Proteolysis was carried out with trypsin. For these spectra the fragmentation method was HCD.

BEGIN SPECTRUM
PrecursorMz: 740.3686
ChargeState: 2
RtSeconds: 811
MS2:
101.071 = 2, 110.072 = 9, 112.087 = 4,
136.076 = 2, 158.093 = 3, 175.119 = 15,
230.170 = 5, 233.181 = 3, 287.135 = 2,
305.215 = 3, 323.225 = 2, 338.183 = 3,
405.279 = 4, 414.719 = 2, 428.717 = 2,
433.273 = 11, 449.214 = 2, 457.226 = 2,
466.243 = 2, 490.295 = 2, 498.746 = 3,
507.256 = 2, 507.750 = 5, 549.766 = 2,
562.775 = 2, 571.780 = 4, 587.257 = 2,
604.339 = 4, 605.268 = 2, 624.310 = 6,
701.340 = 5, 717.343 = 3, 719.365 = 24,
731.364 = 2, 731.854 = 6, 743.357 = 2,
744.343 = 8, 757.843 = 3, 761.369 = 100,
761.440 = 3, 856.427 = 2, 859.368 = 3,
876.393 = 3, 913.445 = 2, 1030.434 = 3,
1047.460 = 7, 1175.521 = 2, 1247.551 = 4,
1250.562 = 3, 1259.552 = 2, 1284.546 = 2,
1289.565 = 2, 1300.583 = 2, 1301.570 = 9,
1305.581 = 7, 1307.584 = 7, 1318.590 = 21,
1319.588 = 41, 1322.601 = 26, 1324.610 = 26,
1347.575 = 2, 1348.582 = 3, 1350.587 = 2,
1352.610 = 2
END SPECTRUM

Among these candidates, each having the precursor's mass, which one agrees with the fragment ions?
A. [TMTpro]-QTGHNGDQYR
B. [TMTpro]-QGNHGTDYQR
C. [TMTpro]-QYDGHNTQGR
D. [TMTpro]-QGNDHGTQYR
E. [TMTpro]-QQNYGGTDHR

D
Matched fragment ions of the b and y series: 7 for A, 8 for B, 3 for C, 17 for D and 3 for E.

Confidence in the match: 99%
Identified fragments:
761.37: y6
719.37: b4
175.12: y1
433.27: b1
110.07: immonium H
744.34: y6-NH3
1047.46: y9
731.85: parent-NH3^2
624.31: y5
507.75: b7^2
571.78: b8^2
405.28: a1
112.09: immonium R-NH3
604.34: b3
305.22: whole tag
876.39: y7
338.18: y2
859.37: y7-NH3
1030.43: y9-NH3
158.09: y1-NH3
498.75: b7-H2O^2
731.36: parent-H2O^2
457.23: b6^2
856.43: b5
449.21: y3-NH3
466.24: y3
743.36: y6-H2O
913.45: b6
428.72: b5^2
490.30: b2
287.14: internal GTQ
562.78: b8-H2O^2
136.08: immonium Y
101.07: immonium Q